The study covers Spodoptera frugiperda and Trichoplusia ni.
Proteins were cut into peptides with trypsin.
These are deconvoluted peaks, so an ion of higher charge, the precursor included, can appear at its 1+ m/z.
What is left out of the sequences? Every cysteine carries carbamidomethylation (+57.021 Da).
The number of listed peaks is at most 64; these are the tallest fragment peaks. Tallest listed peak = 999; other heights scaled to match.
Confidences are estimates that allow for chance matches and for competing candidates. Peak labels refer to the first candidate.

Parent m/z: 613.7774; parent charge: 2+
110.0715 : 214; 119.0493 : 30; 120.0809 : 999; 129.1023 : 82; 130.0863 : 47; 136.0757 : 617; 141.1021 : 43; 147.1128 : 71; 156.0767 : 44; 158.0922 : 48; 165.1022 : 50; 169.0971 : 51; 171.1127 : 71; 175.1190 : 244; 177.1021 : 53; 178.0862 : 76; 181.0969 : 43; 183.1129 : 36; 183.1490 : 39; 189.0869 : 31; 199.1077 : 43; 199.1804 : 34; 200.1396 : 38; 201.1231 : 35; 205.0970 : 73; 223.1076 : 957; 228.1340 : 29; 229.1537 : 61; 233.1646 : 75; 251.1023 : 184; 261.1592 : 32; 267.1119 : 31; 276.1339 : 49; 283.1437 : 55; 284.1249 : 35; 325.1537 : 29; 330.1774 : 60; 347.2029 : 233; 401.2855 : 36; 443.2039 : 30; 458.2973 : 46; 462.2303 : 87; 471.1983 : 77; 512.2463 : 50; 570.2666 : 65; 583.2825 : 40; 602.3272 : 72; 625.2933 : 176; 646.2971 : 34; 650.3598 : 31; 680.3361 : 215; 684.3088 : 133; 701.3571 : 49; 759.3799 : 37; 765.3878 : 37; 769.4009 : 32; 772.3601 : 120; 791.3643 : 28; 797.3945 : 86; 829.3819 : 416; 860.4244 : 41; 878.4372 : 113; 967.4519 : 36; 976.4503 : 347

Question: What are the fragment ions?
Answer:
- 120.0809: F immonium
- 136.0757: Y immonium
- 158.0922: y1-NH3
- 175.1190: y1
- 177.1021: FG-CO internal
- 205.0970: FG internal
- 223.1076: a2
- 251.1023: b2
- 330.1774: y3-NH3
- 347.2029: y3
- 462.2303: y4
- 570.2666: y9++
- 625.2933: y5
- 772.3601: y6
- 829.3819: y7
- 976.4503: y8

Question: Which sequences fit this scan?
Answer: SYFGFYDTAR
Estimated confidence: 0.99

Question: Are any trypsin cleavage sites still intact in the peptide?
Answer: It has none.

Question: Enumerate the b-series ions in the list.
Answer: b2.